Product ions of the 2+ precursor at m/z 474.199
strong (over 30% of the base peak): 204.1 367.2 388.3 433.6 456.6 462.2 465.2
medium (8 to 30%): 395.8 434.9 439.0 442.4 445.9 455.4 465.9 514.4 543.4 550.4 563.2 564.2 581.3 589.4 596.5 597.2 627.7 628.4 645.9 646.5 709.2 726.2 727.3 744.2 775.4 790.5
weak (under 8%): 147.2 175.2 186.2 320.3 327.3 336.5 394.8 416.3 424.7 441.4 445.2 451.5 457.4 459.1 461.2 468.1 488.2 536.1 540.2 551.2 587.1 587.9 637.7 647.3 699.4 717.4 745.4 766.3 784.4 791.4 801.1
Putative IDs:
#1 GDM[Oxidation]NFYGK, confident
Modifications: oxidation on M3
Calculated monoisotopic mass: 946.3855 Da
Explained intensity: 45%
Bonds covered: 7 of 7
Precursor neutral mass: 946.383 Da
Order taken from the database: none
Peaks accounted for:
y(1) 147.2
y(2)-H2O 186.2
y(2) 204.1
y(3) 367.2
y(6)++ 388.3
b(4)-H2O 416.3
y(7)++ 445.9
prec-H2O++ 465.2
y(4) 514.4
b(5)-H2O 563.2
b(5)-NH3 564.2
b(5) 581.3
y(5) 628.4
b(6)-NH3 727.3
b(6) 744.2
b(6) isotope 745.4
y(6) 775.4
b(7)-NH3 784.4

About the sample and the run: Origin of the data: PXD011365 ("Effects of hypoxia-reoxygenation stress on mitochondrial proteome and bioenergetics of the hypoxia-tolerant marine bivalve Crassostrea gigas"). The sample analysed here came from Magallana gigas. Sample conditions: material: gill mitochondria. Proteins were proteolysed with trypsin. Fragmentation method: CID. Fragment tolerance: 0.5 m/z.